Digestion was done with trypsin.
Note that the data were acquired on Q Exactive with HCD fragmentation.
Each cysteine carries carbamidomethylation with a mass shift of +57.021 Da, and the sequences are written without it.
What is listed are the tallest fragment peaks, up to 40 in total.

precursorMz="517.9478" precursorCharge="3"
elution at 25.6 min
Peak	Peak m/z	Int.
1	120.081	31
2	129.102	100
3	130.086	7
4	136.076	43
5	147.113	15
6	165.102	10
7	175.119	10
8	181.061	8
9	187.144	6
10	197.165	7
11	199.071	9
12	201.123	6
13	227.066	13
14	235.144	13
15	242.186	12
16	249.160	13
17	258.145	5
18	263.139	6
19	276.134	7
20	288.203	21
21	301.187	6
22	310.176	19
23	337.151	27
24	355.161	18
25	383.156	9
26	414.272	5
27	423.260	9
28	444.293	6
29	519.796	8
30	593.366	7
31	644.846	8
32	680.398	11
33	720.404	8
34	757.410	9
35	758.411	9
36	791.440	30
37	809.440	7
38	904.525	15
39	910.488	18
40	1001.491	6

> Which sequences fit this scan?
EDGVIKTESGLLYK - confident, 99%

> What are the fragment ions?
129.102: y1-H2O; 136.076: imm(Y); 310.176: y2; 910.488: y8; 147.113: y1; 227.066: b2-H2O; 680.398: y6; 423.260: y3; 383.156: b4-H2O; 519.796: y9++; 130.086: y1-NH3; 809.440: y7; 593.366: y5; 258.145: SGL internal

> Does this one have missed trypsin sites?
1, after K6.

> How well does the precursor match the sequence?
By calculation the m/z is 517.9470, which means an error of +1.5 ppm.